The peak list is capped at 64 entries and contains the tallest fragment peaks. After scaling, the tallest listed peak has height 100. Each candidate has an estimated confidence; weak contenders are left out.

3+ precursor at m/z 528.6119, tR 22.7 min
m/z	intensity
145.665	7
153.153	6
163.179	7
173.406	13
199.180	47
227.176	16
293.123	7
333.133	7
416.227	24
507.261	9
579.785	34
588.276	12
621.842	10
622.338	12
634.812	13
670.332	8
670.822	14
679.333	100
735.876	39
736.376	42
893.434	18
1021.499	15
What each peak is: 507.26 -> y5, 893.43 -> y9, 1021.50 -> y10, 579.79 -> y11++, 679.33 -> y13++, 735.88 -> y14++, 227.18 -> b2, 634.81 -> y12-H2O++, 670.33 -> y13-H2O++, 670.82 -> y13-NH3++, 199.18 -> a2, 736.38 -> y14++ isotope
Best candidate: LLAQHQGSLEASMAK
Certainty: 90%
Chemical formula: C67H114N20O22S; Precursor mass error: +0.1 ppm; Explained intensity: 77%; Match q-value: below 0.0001; From protein: Acyl-CoA dehydrogenase (mmgC2, A0A0D8FX33); Species: Ferrimicrobium acidiphilum

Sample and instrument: Species: Ferrimicrobium acidiphilum DSM 19497. Conditions of this sample: strain: DSM 19497; material: cells. The proteins had been digested by trypsin. Mass spectrometer: Orbitrap Fusion. Fragmentation method: HCD.